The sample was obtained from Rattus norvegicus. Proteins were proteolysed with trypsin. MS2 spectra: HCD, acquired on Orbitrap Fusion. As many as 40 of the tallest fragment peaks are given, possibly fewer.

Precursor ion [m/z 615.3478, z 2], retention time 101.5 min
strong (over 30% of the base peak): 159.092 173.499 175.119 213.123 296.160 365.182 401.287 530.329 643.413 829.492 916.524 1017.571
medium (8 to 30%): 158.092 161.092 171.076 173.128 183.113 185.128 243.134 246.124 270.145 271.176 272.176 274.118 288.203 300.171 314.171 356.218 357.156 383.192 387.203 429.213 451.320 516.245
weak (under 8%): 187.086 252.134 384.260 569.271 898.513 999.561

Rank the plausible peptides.
[Acetyl]-AVTSWLEILR
Match probability: 0.99

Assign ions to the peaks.
158.092 -> y(1)-17 | 159.092 -> imm W | 175.119 -> y(1) | 185.128 -> a(2) | 213.123 -> b(2) | 243.134 -> LE internal | 246.124 -> SW-28 internal | 271.176 -> y(2)-17 | 272.176 -> WL-28 internal | 274.118 -> SW internal | 288.203 -> y(2) | 296.160 -> b(3)-18 | 300.171 -> WL internal | 314.171 -> b(3) | 356.218 -> LEI internal | 383.192 -> b(4)-18 | 384.260 -> y(3)-17 | 387.203 -> SWL internal | 401.287 -> y(3) | 429.213 -> WLE internal | 516.245 -> SWLE internal | 530.329 -> y(4) | 569.271 -> b(5)-18 | 643.413 -> y(5) | 829.492 -> y(6) | 898.513 -> y(7)-18 | 916.524 -> y(7) | 999.561 -> y(8)-18 | 1017.571 -> y(8)